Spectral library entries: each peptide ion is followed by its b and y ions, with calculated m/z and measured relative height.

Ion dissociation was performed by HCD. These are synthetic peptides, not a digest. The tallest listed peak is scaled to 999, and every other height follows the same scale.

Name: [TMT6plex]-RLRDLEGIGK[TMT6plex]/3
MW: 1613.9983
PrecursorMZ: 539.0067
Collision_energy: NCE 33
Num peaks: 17
273.694 10 y3++
328.232 310 b3++
376.276 130 y1
385.745 999 b4++
433.297 300 y2
442.287 60 b5++
506.809 529 b6++
535.319 110 b7++
546.381 80 y3
558.832 50 y8++
591.861 70 b8++
603.403 430 y4
615.374 190 y9++
620.372 40 b9++
732.445 40 y5
845.529 420 y6
960.556 80 y7

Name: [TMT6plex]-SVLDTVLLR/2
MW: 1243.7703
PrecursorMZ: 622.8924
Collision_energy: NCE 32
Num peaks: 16
175.119 519 y1
288.203 30 y2
317.202 140 b1
401.287 30 y3
416.271 140 b2
500.355 30 y4
529.355 110 b3
601.403 999 y5
644.382 969 b4
716.430 110 y6
745.429 330 b5
829.514 200 y7
844.498 629 b6
928.583 200 y8
957.582 579 b7
1070.666 250 b8

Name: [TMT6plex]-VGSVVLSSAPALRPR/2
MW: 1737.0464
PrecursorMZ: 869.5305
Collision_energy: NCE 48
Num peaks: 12
175.119 260 y1
272.172 350 y2
329.239 450 b1
386.260 400 b2
473.292 999 b3
572.361 549 b4
671.429 490 b5
709.447 50 y6
784.513 200 b6
871.545 120 b7
1067.632 50 y10
1409.822 40 y14

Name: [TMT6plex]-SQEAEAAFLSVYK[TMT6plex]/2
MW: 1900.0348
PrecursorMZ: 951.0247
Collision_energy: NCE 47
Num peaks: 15
317.202 909 b1
376.276 639 y1
445.261 669 b2
539.339 400 y2
574.303 999 b3
638.407 70 y3
645.341 559 b4
725.440 80 y4
774.383 929 b5
838.524 20 y5
845.420 579 b6
916.457 400 b7
985.592 10 y6
1063.526 120 b8
1176.610 20 b9

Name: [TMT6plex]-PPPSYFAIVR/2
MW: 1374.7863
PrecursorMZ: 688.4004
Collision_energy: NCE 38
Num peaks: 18
175.119 799 y1
274.187 110 y2
327.223 140 b1
387.271 50 y3
424.276 30 b2
458.309 70 y4
476.766 30 y8++
525.293 120 y9++
605.377 70 y5
608.361 140 b4
768.440 60 y6
771.424 519 b5
855.472 50 y7
918.492 200 b6
952.525 280 y8
989.529 460 b7
1049.578 999 y9
1102.613 140 b8

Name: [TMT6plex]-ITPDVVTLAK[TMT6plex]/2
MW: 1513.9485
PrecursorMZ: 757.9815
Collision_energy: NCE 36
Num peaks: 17
343.254 999 b1
376.276 380 y1
444.302 649 b2
447.313 280 y2
560.397 200 y3
656.382 390 b4
661.445 350 y4
755.450 170 b5
760.513 140 y5
854.518 170 b6
859.581 260 y6
955.566 90 b7
974.608 90 y7
1068.650 80 b8
1071.661 519 y8
1139.687 60 b9
1172.709 220 y9

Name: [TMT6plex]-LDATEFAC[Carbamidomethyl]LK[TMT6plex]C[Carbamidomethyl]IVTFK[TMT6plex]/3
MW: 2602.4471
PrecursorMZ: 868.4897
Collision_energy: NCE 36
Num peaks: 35
343.254 410 b1
376.276 509 y1
458.281 999 b2
523.344 390 y2
529.318 220 b3
624.392 789 y3
630.366 190 b4
677.420 230 y7++
723.460 569 y4
733.962 150 y8++
759.409 460 b5
804.447 569 b10++
813.977 230 y9++
836.544 270 y5
849.496 210 y10++
884.462 589 b11++
906.477 290 b6
923.030 320 y11++
941.004 509 b12++
977.514 290 b7
987.551 150 y12++
990.539 420 b13++
996.575 509 y6
1038.075 230 y13++
1041.062 250 b14++
1073.594 589 y14++
1114.597 80 b15++
1131.107 460 y15++
1137.545 210 b8
1250.629 140 b9
1353.833 110 y7
1466.917 40 y8
1607.887 20 b10
1626.948 40 y9
1697.985 30 y10

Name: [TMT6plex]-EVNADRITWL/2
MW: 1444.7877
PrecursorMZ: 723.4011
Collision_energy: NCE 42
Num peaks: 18
132.102 30 y1
318.181 120 y2
359.213 999 b1
419.229 30 y3
457.748 500 b6++
458.281 420 b2
514.290 50 b7++
564.814 80 b8++
572.324 509 b3
643.361 300 b4
657.854 70 b9++
688.414 529 y5
758.388 639 b5
803.441 40 y6
874.478 70 y7
914.489 20 b6
988.521 120 y8
1087.589 230 y9

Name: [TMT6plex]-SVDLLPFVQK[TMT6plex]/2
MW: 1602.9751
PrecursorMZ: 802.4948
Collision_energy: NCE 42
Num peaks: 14
317.202 260 b1
376.276 240 y1
416.271 90 b2
504.334 190 y2
531.298 999 b3
603.403 100 y3
644.382 350 b4
750.471 30 y4
757.466 190 b5
847.524 240 y5
854.518 10 b6
960.608 30 y6
1001.587 20 b7
1073.692 10 y7

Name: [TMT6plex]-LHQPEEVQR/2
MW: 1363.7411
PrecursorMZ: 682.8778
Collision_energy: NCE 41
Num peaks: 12
175.119 869 y1
343.254 949 b1
402.246 320 y3
417.737 130 b5++
480.313 779 b2
482.258 180 b6++
531.289 340 y4
608.372 829 b3
757.384 999 y6
885.442 230 y7
963.510 210 b6
1022.501 609 y8

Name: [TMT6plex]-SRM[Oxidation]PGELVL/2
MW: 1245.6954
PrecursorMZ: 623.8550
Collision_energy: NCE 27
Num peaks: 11
132.102 20 y1
231.170 90 y2
344.254 10 y3
452.231 150 b6++
473.297 30 y4
508.773 250 b7++
558.308 999 b8++
620.339 50 b3
627.371 70 y6
903.456 10 b6
1016.540 30 b7

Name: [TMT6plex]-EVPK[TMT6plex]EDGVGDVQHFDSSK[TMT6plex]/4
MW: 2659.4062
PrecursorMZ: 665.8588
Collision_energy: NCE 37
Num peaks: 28
359.213 80 b1
376.276 100 y1
456.800 50 b4++
458.281 90 b2
463.308 130 y2
475.251 250 y6++
521.321 50 b5++
539.280 20 y7++
550.340 310 y3
578.834 340 b6++
588.814 60 y8++
607.345 160 b7++
617.000 100 b13+++
656.879 120 b8++
665.367 929 y4
674.838 10 y10++
685.390 70 b9++
704.365 130 b15+++
724.373 30 y11++
735.051 20 y16+++
742.904 999 b10++
752.883 50 y12++
768.074 10 y17+++
792.438 290 b11++
812.435 470 y5
856.467 599 b12++
924.996 20 b13++
949.494 100 y6